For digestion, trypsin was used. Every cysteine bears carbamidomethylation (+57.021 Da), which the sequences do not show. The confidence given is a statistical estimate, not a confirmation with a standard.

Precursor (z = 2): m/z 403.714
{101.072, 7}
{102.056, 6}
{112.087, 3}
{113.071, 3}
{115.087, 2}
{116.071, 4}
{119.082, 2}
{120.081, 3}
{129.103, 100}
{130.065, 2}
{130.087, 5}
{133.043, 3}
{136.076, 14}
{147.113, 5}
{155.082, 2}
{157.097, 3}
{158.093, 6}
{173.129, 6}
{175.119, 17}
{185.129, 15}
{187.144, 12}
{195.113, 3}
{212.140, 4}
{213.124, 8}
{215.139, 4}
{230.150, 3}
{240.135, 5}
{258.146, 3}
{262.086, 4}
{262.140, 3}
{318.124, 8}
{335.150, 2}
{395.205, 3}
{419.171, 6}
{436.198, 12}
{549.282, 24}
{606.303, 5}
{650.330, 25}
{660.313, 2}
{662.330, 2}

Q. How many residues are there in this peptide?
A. It contains 7 residues.

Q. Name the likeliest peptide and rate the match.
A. LSGLTCR, probability 0.99

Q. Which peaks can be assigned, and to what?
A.
112.087: immonium R-NH3
133.043: immonium C(cam)
158.093: y1-NH3
173.129: a2
175.119: y1
230.150: a3
240.135: b3-H2O
258.146: b3
318.124: y2-NH3
335.150: y2
395.205: prec-NH3^2+
419.171: y3-NH3
436.198: y3
549.282: y4
606.303: y5